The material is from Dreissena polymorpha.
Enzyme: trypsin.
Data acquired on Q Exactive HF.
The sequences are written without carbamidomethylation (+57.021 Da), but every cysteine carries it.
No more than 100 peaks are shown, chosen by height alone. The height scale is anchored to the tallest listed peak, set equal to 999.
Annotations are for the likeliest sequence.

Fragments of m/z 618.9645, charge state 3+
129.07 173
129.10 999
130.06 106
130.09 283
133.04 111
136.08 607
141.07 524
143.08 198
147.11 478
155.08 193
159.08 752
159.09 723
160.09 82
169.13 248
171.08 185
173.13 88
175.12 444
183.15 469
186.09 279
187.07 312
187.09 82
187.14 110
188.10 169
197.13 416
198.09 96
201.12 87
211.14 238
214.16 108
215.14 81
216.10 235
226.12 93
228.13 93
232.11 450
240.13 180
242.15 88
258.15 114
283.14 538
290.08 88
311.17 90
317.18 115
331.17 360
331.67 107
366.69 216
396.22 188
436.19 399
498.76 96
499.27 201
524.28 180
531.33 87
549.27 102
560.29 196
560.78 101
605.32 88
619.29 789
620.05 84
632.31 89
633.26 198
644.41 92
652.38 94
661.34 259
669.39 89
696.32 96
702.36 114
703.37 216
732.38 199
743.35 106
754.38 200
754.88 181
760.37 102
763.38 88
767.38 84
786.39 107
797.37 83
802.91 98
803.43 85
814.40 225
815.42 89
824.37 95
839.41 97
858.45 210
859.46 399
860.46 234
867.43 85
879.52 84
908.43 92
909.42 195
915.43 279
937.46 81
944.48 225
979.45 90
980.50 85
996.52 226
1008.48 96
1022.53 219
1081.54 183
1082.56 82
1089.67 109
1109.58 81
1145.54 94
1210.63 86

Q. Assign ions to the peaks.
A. 129.10 is y1-H2O, 159.08 is a2, 147.11 is y1, 436.19 is y3, 187.07 is b2, 130.09 is y1-NH3, 944.48 is y8-CH4SO, 754.38 is y13-CH4SO 2+, 1081.54 is y9-CH4SO, 754.88 is y13-CH4SO 2+ isotope, 258.15 is y2-H2O, 133.04 is immonium C(cam), 786.39 is y13 2+, 549.27 is y4, 760.37 is y6-CH4SO, 1008.48 is y8, 824.37 is y6, 1145.54 is y9, 632.31 is y5-CH4SO, 937.46 is y7

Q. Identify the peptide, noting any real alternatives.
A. {"GEPGQIQHAIQM[Oxidation]ICEK": "very strong"}

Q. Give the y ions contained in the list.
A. y1, y3, y4, y6, y7, y8, y9 and y13.

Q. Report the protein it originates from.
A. K Homology domain-containing protein (DPMN_166888, A0A9D4EXT1), residues 496 to 511 (other genes whose proteins hold it: 1).